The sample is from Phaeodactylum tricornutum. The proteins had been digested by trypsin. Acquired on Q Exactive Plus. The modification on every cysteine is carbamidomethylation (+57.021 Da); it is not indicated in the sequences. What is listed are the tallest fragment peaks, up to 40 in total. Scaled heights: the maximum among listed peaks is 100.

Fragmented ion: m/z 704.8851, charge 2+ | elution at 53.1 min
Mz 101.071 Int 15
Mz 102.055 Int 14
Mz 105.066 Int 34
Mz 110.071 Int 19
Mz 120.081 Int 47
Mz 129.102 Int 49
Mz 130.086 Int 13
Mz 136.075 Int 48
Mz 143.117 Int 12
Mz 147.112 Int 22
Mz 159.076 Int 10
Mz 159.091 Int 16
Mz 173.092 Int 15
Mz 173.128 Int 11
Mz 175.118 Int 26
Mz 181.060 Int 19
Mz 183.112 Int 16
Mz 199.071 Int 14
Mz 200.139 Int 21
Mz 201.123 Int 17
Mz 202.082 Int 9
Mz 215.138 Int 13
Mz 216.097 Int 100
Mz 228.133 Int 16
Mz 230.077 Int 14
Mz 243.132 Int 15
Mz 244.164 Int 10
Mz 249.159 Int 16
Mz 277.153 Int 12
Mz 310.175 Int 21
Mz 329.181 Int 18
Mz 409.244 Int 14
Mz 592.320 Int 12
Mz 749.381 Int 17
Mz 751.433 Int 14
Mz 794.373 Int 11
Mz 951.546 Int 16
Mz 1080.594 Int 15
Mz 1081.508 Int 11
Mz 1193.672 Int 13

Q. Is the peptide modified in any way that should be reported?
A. No, there is none to report.

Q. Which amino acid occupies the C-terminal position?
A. Lysine [K].

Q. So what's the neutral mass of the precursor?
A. Evaluating 2 × (m/z − 1.00728) gives 1407.756 Da.

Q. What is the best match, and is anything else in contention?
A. SQLESLSAAIVYK
Estimated confidence: 99%

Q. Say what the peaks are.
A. 101.071 = immonium Q; 102.055 = immonium E; 129.102 = y1-H2O; 130.086 = y1-NH3; 136.075 = immonium Y; 147.112 = y1; 199.071 = b2-NH3; 216.097 = b2; 310.175 = y2; 329.181 = b3; 409.244 = y3; 751.433 = y7; 951.546 = y9; 1080.594 = y10; 1193.672 = y11

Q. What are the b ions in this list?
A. b2 and b3.

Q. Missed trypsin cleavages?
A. Zero.

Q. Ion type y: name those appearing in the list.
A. y1, y2, y3, y7, y9, y10 and y11.